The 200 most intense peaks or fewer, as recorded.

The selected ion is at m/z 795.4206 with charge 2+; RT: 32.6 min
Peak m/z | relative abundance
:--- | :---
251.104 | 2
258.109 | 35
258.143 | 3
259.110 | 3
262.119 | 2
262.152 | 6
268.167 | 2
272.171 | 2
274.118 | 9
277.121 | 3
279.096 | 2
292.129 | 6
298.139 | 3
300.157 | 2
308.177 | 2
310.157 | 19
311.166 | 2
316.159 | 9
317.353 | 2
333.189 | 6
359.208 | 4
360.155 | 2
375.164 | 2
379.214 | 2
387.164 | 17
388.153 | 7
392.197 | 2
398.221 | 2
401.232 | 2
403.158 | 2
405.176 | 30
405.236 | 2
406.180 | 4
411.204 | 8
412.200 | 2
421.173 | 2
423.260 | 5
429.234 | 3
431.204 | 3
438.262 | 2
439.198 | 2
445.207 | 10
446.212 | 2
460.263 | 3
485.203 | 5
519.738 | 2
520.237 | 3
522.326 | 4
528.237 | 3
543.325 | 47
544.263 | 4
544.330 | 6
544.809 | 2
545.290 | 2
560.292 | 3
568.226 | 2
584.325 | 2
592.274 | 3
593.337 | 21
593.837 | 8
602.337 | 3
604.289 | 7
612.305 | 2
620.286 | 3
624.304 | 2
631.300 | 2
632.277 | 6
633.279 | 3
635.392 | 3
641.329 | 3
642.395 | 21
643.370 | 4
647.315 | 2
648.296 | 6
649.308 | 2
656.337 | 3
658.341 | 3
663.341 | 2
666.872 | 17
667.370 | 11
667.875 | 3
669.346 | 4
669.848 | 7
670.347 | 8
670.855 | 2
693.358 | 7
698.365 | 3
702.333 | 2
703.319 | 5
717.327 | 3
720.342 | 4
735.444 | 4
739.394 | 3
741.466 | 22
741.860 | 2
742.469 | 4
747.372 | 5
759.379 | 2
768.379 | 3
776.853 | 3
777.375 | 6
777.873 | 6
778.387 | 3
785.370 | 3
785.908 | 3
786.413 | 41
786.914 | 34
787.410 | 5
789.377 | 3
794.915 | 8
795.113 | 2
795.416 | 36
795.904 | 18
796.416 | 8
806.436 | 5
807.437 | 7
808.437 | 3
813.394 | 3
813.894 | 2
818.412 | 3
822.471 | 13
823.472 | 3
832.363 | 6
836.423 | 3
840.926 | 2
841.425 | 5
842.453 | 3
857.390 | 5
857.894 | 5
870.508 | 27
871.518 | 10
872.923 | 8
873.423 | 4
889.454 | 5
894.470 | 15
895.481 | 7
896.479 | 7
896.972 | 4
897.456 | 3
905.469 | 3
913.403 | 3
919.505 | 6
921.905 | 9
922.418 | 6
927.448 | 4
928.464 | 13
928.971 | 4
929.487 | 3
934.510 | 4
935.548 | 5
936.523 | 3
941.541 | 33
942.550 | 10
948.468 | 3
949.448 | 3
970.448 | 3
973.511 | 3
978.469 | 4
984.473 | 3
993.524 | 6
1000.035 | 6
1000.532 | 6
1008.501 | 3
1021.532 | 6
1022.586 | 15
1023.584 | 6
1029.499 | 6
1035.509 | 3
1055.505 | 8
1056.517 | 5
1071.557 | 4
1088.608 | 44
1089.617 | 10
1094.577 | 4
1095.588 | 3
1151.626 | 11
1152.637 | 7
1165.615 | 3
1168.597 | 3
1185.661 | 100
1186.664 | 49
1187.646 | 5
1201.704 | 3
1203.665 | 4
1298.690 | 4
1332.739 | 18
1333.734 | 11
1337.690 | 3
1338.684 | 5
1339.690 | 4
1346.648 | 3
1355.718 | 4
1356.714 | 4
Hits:
1) QEFPFAEVVPISAR [99%]
Modified residues: none; Precursor mass error: +1.1 ppm; Intensity explained: 55%; Bond coverage: 9 of 13; Protein match: GTPase Era (era, A0A7Y4IHH2); Neutral mass: 1588.827 Da; Stretches of unproven order: Q1-E2, P10-I11, S12-R14
Marked peaks: y3 +SAR = 333.189, y5 +PI = 543.325, y6 +V = 642.395, y7 +V = 741.466, y8 +E = 870.508, y9 +A = 941.541, y10 +F = 1088.608, y10^2+ = 544.809, y11 +P = 1185.661, y11^2+ = 593.337, y12 +F = 1332.739, y12^2+ = 666.872, b2 +QE = 258.109, b3 +F = 405.176, b5 +PF = 649.308, b6 +A = 720.342, y3-NH3 = 316.159, y11-H2O^2+ = 584.325, b3-H2O = 387.164, b3-NH3 = 388.153, b4-NH3 = 485.203, b5-H2O = 631.300, b5-NH3 = 632.277, b6-H2O = 702.333, b6-NH3 = 703.319, b7-NH3 = 832.363, b9-H2O = 1029.499, precursor-H2O^2+ = 786.413, precursor^2+ = 795.416, int(EF-H2O) = 259.110, int(EF) = 277.121, int(FPF) = 392.197, int(PFAE) = 445.207, b3 13C = 406.180, int(PFAE) 13C = 446.212, y5 13C = 544.330, y11^2+ 13C = 593.837, b5-NH3 13C = 633.279, y12^2+ 13C = 667.370, y12^2+ 13C2 = 667.875, y7 13C = 742.469, precursor-H2O^2+ 13C = 786.914, precursor-H2O^2+ 13C2 = 787.410, y8 13C = 871.518, y9 13C = 942.550, y10 13C = 1089.617, y11 13C = 1186.664, y12 13C = 1333.734
Probable co-eluting peptide: LEGGC(cam)TVPLAGYATVSGDTVFLR, 3+, precursor 795.08. Ions: b3 = 300.157, y5 = 635.392, b7 = 717.327, y7 = 807.437, y8 = 894.470

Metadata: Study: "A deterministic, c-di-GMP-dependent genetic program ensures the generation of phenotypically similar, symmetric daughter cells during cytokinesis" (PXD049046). Derived from Myxococcus xanthus. The sample: material: cells; treatment: biotin 100 µM and cephalexin 35 µg/ml; time: 4 h; medium: 1% CTT liquid medium; extract: streptavidin enrichment of biotinylated proteins, on-bead tryptic digest. Cleaved with trypsin. Acquired on Orbitrap Exploris 480 with HCD.